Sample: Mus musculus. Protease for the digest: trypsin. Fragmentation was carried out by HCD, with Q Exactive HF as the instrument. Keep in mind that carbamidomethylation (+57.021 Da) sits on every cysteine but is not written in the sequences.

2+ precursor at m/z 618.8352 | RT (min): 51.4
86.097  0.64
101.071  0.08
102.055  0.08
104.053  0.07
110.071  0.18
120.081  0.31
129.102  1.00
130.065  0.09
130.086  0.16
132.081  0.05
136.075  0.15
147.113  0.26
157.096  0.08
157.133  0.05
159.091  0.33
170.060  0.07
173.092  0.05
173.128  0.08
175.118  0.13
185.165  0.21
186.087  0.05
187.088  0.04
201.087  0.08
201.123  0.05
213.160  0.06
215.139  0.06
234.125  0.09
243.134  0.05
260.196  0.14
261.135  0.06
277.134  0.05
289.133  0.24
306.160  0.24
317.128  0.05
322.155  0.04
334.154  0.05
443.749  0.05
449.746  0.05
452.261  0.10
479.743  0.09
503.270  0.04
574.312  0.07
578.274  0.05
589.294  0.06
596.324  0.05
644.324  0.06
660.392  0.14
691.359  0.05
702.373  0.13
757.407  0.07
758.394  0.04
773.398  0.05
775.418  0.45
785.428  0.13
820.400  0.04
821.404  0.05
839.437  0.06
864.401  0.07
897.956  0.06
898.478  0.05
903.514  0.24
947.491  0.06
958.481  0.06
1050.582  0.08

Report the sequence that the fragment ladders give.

Precursor m/z 618.8352, charge 2+, neutral mass 1235.656 Da.

The y series goes from the C-terminus, and its starting value is water plus a proton (19.018):
y1 147.113: +128.095 = K
y2 260.196: +113.083 = L/I
y ion 660.392: +400.196 = an unread stretch
y ion 775.418: +115.026 = a mass that would fit D
y ion 903.514: +128.096 = K
y ion 1050.582: +147.068 = F
Interval from the last y ion to the full peptide (MH+): 186.08 = W

Reading, N- to C-terminus: WFK(115.026 Da)(400.196 Da)LK (unresolved stretches are given as masses). Mass does not tell L from I, so L stands for either.

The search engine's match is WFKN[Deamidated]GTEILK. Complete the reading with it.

115.026: N[Deamidated], 115.027 by calculation
400.196: GTEI, 400.196 by calculation
The peptide's calculated mass is 1235.655 Da.

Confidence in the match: very strong, 98%
Peak assignments:
147.11 → y1
260.20 → y2
660.39 → y6
775.42 → y7
903.51 → y8
452.26 → y8 2+
1050.58 → y9
334.15 → b2
129.10 → y1-H2O
130.09 → y1-NH3
757.41 → y7-H2O
758.39 → y7-NH3
443.75 → y8-NH3 2+
306.16 → a2
215.14 → internal EI-CO
243.13 → internal EI
86.10 → Imm-L/I
102.06 → Imm-E
120.08 → Imm-F
159.09 → Imm-W